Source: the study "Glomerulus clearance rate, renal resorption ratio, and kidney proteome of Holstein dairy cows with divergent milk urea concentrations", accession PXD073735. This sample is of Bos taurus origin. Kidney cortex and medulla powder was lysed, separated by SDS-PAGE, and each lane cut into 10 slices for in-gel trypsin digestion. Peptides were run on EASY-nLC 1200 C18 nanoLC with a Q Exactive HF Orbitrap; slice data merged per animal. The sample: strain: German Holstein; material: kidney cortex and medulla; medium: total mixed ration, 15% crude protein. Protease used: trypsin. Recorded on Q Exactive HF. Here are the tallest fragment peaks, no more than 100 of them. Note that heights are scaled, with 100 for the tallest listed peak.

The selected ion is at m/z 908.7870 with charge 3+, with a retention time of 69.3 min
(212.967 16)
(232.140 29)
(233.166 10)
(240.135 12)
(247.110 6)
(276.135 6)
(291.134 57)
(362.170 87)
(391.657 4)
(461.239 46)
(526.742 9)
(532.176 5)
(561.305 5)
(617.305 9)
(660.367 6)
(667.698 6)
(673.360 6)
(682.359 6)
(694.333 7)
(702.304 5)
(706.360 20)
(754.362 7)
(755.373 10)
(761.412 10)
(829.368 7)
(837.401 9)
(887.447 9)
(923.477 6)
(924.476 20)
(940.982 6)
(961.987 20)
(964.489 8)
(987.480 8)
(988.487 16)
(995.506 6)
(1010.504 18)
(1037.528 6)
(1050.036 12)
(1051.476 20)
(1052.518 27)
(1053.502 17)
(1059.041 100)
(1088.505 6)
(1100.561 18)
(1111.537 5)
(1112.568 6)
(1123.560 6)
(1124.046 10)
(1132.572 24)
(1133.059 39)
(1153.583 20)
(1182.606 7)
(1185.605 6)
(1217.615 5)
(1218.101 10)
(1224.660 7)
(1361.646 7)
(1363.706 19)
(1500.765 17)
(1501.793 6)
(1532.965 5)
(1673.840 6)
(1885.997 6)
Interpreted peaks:
  232.140 y2
  561.305 y5
  660.367 y6
  761.412 y7
  924.476 y8
  995.506 y9
  1153.583 y11
  1363.706 y13
  682.359 y13^2+
  1500.765 y14
  961.987 y18^2+
  1010.504 y19^2+
  1059.041 y20^2+
  1132.572 y21^2+
  1217.615 y23^2+
  291.134 b2
  362.170 b3
  461.239 b4
  1052.518 b9
  1361.646 b12
  1133.059 b21^2+
  673.360 y13-H2O^2+
  1050.036 y20-H2O^2+
  1100.561 y21-CH4SO^2+
  1123.560 y21-H2O^2+
  1185.605 y23-CH4SO^2+
  1124.046 b21-H2O^2+
  887.447 precursor-CH4SO^3+
  247.110 VM[Oxidation] internal
  617.305 PPHIGD internal
Best match: [Formyl]-YVAVM[Oxidation]PPHIGDHPLTGAYTVTLDGR, probable
Modified residues: formylation on the N-terminus and oxidation on M5 | Precursor error: +0.5 ppm | Explained intensity: 70% | Bonds covered: 17 of 24 | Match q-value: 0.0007 | Protein's organism: Bos taurus